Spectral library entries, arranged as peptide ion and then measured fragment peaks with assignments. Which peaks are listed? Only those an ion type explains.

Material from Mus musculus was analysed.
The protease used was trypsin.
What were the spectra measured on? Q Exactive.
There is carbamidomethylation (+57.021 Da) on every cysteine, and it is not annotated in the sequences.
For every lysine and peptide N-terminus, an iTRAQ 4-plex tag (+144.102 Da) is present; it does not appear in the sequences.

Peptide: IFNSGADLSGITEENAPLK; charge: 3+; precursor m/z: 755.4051
  145.108 22 cleaved tag
  183.149 8 PL-28 internal
  203.102 9 TE-28 internal
  211.144 7 PL internal
  231.097 12 TE internal
  251.179 6 y3^2+
  258.193 10 b1
  291.215 77 y1
  404.299 23 y2
  405.261 6 b2
  501.352 100 y3
  519.306 16 b3
  572.389 22 y4
  588.327 6 b4-18
  606.337 12 b4
  663.359 17 b5
  686.432 13 y5
  734.396 22 b6
  815.475 10 y6
  832.400 7 b7-17
  849.423 78 b7
  944.516 8 y7
  962.507 14 b8
  1031.528 6 b9-18
  1045.567 12 y8
  1088.550 12 b10-18
  1106.559 16 b10
How sure: very strong

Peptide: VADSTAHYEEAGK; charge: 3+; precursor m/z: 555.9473
  110.071 100 imm H
  136.076 22 imm Y
  145.108 68 cleaved tag
  216.182 17 a1
  244.178 16 b1
  291.215 86 y1
  348.236 25 y2
  402.247 12 a3
  413.714 11 b7^2+
  419.274 23 y3
  430.242 27 b3
  548.316 15 y4
  600.312 24 b5-18
  618.322 10 b5
  671.349 17 b6-18
  677.361 17 y5
  689.361 19 b6
  840.424 19 y6
How sure: very strong

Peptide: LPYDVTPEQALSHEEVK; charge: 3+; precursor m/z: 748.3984
  110.071 25 imm H
  136.076 24 imm Y
  145.108 88 cleaved tag
  258.194 19 b1
  291.215 100 y1
  355.161 20 PEQ internal
  376.150 58 PYD internal
  390.285 23 y2
  426.198 15 PEQA internal
  519.327 19 y3
  633.338 33 b4
  648.369 23 y4
  705.871 16 y11^2+
  785.430 26 y5
  872.460 28 y6
  985.547 17 y7
  1410.725 19 y11
How sure: very strong

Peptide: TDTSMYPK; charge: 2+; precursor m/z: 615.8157
  136.076 13 imm Y
  145.108 80 cleaved tag
  218.161 20 a1
  246.157 15 b1
  291.215 100 y1
  361.184 25 b2
  388.268 82 y2
  549.264 12 b4
  551.330 12 y3
  662.292 12 b5-18
How sure: very strong

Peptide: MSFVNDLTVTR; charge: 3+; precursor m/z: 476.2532
  120.081 26 imm F
  145.109 20 cleaved tag
  158.092 14 y1-17
  175.119 100 y1
  259.139 14 y2-17
  276.166 9 y2
  363.182 10 b2
  375.235 16 y3
  482.255 16 a3
  492.240 11 b3-18
  510.251 34 b3
  571.355 7 y5-18
  589.366 10 y5
  609.319 13 b4
  838.392 11 b6
How sure: very strong

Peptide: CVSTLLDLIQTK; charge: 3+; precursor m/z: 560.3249
  145.108 23 cleaved tag
  201.123 12 LD-28 internal
  229.118 19 LD internal
  251.659 9 y3-18^2+
  291.215 89 y1
  305.140 13 b1
  374.251 11 y2-18
  392.262 57 y2
  404.208 19 b2
  491.241 11 b3
  502.312 29 y3-18
  503.294 59 y3-17
  520.321 35 y3
  574.277 43 b4-18
  592.286 61 b4
  633.406 23 y4
  687.362 36 b5-18
  705.372 50 b5
  818.457 14 b6
  933.484 100 b7
  1046.561 8 b8
How sure: very strong